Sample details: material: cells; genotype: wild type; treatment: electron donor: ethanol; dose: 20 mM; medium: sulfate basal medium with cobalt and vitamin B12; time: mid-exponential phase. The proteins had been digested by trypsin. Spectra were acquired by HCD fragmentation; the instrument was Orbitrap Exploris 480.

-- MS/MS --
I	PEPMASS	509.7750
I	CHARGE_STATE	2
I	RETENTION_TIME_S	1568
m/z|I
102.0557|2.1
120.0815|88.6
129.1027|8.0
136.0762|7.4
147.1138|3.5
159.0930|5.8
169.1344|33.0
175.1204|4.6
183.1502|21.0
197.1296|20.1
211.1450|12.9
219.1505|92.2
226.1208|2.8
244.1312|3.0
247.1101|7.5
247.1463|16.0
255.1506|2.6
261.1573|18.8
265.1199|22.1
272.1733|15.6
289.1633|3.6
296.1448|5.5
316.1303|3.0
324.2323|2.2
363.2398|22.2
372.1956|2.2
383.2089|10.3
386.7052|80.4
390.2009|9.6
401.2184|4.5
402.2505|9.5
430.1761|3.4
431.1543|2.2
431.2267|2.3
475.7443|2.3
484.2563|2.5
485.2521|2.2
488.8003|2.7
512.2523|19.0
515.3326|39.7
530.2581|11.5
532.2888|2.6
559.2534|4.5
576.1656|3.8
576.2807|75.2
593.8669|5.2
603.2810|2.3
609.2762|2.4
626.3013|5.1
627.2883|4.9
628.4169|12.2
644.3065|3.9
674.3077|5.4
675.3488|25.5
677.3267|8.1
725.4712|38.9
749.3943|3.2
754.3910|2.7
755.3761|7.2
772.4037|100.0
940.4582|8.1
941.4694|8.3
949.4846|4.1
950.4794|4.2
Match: FVPVWENK
Reliability: 99%
Runners-up: none found
Mods: none; Elemental formula: C50H71N11O12; Theoretical neutral mass: 1017.5284 Da; Mass error: +6.9 ppm; Matched intensity: 66%; Bond coverage: 6 of 7; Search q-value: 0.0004
Assignments:
- y6, 772.4037
- a2, 219.1505
- Imm-F, 120.0815
- y6^2+, 386.7052
- y4, 576.2807
- int VP-CO, 169.1344
- y5, 675.3488
- int VP, 197.1296
- int PVWE, 512.2523
- y2, 261.1573
- b2, 247.1463
- int PVW, 383.2089
- y3, 390.2009
- y1-H2O, 129.1027
- y6-NH3, 755.3761
- Imm-W, 159.0930
- int PVWEN, 626.3013
- y4-NH3, 559.2534
- y1, 147.1138
- int WEN, 430.1761
- y2-NH3, 244.1312
- int WE, 316.1303
- y6-H2O, 754.3910
- Imm-E, 102.0557
Looks chimeric with: EYPILLNR (2+, m/z 509.29): y1 175.1204, y2 289.1633, y3 402.2505, y4 515.3326, y5 628.4169, y6 725.4712